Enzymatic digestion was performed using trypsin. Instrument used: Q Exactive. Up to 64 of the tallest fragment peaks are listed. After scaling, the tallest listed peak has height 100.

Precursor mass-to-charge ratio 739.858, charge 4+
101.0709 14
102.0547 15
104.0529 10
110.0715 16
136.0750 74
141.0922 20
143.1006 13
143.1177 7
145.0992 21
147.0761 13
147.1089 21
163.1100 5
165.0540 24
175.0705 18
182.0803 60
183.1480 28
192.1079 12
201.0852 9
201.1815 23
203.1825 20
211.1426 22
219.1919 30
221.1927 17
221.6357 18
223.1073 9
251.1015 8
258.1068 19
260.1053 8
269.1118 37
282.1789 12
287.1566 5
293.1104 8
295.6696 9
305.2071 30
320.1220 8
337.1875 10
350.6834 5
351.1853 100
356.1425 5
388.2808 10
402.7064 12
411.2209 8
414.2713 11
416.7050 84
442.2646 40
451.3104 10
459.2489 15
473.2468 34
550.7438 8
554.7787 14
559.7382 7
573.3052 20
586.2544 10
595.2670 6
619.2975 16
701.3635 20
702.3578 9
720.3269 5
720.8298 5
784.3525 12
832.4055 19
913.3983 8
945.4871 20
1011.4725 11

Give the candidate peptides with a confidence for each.
(itraq8)-HMQMLYESDC(mmts)K(itraq8)PLAEGLSSY (99%)

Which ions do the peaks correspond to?
182.0803 → y1
269.1118 → y2
356.1425 → y3
442.2646 → b1
221.6357 → b1(2+)
573.3052 → b2
287.1566 → b2(2+)
701.3635 → b3
351.1853 → b3(2+)
832.4055 → b4
416.7050 → b4(2+)
945.4871 → b5
473.2468 → b5(2+)
554.7787 → b6(2+)
619.2975 → b7(2+)
720.3269 → b9(2+)
251.1015 → y2-H2O
414.2713 → a1
147.0761 → internal-SS-CO
175.0705 → internal-SS
183.1480 → internal-PL-CO
201.0852 → internal-AE
211.1426 → internal-PL
258.1068 → internal-AEG
260.1053 → internal-MQ
282.1789 → internal-PLA
293.1104 → internal-YE
411.2209 → internal-PLAE
784.3525 → internal-SDC(mmts)K(itraq8)
101.0709 → immonium Q
102.0547 → immonium E
104.0529 → immonium M
110.0715 → immonium H
136.0750 → immonium Y
305.2071 → intact tag
720.8298 → b9(2+) isotope

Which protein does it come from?
Peptidase S1 domain-containing protein (T4E_3930, A0A0V0YLJ7), residues 196 to 215 (other genes whose proteins hold it: 3).

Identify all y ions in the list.
y1, y2 and y3.

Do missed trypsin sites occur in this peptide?
Missed cleavages: none.

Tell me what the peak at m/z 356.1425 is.
What appears at m/z 356.1425 is y3, namely the last 3 residues (SSY), charge 1+.